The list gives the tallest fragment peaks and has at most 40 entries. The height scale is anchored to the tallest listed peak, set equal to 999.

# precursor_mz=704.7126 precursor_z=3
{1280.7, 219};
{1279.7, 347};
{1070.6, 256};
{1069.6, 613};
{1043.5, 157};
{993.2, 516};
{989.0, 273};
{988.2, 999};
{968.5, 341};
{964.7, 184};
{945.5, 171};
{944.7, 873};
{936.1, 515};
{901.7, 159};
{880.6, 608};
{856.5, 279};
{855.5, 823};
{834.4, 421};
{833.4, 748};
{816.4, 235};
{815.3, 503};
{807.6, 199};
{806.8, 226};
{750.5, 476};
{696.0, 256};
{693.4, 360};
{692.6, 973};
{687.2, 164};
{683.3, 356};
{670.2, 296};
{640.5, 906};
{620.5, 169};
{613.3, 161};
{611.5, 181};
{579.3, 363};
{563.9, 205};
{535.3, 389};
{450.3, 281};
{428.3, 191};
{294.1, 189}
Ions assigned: 450.3: y3 +K[Label:13C(6)15N(2)]ER[Label:13C(6)15N(4)] | 579.3: y4 +E | 855.5: y6 +YL | 428.3: y6^2 | 968.5: y7 +L | 1069.6: y8 +T | 535.3: y8^2 | 1279.7: y10 +PI | 640.5: y10^2 | 750.5: y12^2 +GY | 806.8: y13^2 +I | 880.6: y14^2 +F | 944.7: y15^2 +Q | 988.2: y16^2 +S | 613.3: b5 | 670.2: b6 +G | 833.4: b7 +Y | 1043.5: b9 +PI | 964.7: b16^2 | 815.3: b7-18 | 563.9: b10-18^2 | 620.5: b11-18^2 | 816.4: b7-18+i | 834.4: b7+i | 856.5: y6+i | 1070.6: y8+i | 1280.7: y10+i
Match: HSQFIGYPITLYLEK[Label:13C(6)15N(2)]ER[Label:13C(6)15N(4)] (0.50); else HSQFLGYPITLYLEK[Label:13C(6)15N(2)]ER[Label:13C(6)15N(4)] (0.50)
The I/L forms fit the peaks equally well.
Neutral mass: 2111.116 Da

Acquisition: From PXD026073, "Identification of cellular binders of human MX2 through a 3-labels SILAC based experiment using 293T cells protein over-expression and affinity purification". The sample material stems from Homo sapiens. The sample: strain: 293T; material: cell lysate; extract: streptavidin affinity purification. The sample was digested using trypsin. MS used: LTQ Orbitrap Velos. MS2 resolution: low (0.5 m/z tolerance).